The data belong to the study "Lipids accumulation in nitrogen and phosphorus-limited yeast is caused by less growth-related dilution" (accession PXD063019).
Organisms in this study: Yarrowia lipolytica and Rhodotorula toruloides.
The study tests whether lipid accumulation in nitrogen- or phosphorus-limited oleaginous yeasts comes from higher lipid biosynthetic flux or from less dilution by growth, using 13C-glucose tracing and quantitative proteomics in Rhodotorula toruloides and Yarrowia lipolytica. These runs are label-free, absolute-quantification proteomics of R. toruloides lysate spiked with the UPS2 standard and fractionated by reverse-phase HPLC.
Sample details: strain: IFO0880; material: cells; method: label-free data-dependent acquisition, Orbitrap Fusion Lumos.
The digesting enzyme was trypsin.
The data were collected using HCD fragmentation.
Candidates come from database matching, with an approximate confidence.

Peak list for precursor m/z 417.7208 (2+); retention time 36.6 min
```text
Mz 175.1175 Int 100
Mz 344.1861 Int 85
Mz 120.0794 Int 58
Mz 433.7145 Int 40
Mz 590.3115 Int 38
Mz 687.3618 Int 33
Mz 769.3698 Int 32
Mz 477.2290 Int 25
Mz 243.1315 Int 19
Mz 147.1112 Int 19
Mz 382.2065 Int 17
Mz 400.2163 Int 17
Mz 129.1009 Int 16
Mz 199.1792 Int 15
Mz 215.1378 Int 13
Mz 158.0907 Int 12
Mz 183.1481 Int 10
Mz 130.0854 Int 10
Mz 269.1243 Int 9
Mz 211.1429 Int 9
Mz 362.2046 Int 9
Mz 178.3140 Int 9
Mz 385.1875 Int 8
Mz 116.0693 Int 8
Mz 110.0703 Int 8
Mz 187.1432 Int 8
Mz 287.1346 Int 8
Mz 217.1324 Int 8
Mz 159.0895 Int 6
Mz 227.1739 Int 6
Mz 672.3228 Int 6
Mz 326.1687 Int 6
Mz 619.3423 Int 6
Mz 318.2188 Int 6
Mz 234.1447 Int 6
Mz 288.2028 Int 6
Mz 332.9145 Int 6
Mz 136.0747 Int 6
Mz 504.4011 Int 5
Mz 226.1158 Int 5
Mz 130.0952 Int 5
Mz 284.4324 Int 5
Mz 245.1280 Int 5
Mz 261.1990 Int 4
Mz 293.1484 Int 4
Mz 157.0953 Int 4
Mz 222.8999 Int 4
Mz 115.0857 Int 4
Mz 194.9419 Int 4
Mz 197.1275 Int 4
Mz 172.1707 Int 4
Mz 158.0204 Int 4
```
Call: FPLDQSK
P(correct): 0.99
Alternative assignments: none in contention
Modified residues: none; Elemental formula: C38H59N9O12; Theoretical neutral mass: 833.4283 Da; Precursor error: -1.5 ppm; Share of listed intensity explained: 42%; Measured neutral mass: 833.427 Da
Peak labels: y1 (147.1112), y2 (234.1447), y3 (362.2046), y4 (477.2290), y5 (590.3115), y6 (687.3618), y6++ (344.1861), b2 (245.1280), y1-H2O (129.1009), y1-NH3 (130.0854), a2 (217.1324), int(PLD) (326.1687), immonium F (120.0794)